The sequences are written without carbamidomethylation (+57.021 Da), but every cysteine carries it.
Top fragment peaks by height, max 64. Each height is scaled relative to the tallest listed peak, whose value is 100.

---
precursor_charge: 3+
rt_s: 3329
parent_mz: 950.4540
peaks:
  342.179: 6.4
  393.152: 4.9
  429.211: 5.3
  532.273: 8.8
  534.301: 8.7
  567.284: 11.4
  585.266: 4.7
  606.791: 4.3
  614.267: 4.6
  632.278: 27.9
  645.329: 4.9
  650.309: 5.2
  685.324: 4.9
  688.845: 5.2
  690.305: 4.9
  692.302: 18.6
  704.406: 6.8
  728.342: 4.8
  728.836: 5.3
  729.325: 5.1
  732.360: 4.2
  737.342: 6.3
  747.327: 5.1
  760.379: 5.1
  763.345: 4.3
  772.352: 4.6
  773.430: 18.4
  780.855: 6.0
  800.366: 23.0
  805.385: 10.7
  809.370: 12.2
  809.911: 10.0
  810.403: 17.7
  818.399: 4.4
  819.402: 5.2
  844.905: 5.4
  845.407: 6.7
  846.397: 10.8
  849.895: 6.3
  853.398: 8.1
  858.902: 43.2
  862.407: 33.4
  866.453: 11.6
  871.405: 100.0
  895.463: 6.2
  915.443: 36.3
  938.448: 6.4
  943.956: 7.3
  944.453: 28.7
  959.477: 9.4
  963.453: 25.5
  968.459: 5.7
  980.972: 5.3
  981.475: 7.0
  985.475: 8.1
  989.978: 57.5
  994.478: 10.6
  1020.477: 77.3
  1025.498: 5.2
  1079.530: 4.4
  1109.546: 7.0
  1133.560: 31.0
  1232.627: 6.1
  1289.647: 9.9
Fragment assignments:
- 342.179: internal-PPF
- 393.152: b3
- 429.211: internal-PPFS
- 532.273: y4
- 534.301: b6-H3PO4
- 567.284: y10 2+
- 606.791: b12 2+
- 614.267: b6-H2O
- 632.278: b6
- 645.329: y12 2+
- 650.309: b13 2+
- 688.845: y13 2+
- 692.302: y5
- 728.342: b15-H2O 2+
- 728.836: b15-H2O 2+ isotope
- 729.325: b7
- 732.360: y14 2+
- 737.342: b15 2+
- 760.379: b17-H3PO4 2+
- 773.430: b9-H3PO4
- 780.855: b16 2+
- 800.366: b8
- 805.385: y6
- 809.370: b17 2+
- 809.911: b18-H3PO4 2+
- 849.895: b18-H2O 2+
- 853.398: b9-H2O
- 858.902: b18 2+
- 862.407: y7
- 866.453: b19-H3PO4 2+
- 871.405: b9
- 915.443: b19 2+
- 943.956: b20 2+
- 944.453: precursor-H2O 3+
- 963.453: y8
- 968.459: b10
- 980.972: y19-H2O 2+
- 981.475: y19-NH3 2+
- 985.475: b21-H2O 2+
- 989.978: y19 2+
- 994.478: b21 2+
- 1020.477: y9
- 1025.498: y20 2+
- 1079.530: b23 2+
- 1109.546: y22 2+
- 1133.560: y10
- 1232.627: y11
- 1289.647: y12
Candidates, best first:
#1 S[Phospho]PKPAAPAAPPFSSSSGVLGTGLCELDR [firm, 99%]
Modified residues: phosphorylation on S1; Calculated monoisotopic mass: 2848.3467 Da; Mass error: -2.3 ppm; Share of listed intensity explained: 88%; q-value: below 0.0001; From protein: Transforming growth factor beta-1-induced transcript 1 protein (TGFB1I1, O43294); Position in protein: 68-95; Organism: Homo sapiens; Observed mass: 2848.340 Da; Order not fixed by the main ion series: S1-K3, P4-A6, P11-F12, E25-R28

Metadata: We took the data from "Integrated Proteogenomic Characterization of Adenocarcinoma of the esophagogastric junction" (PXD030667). The sample derives from Homo sapiens. The enzyme used for digestion was trypsin. Which instrument? autoflex.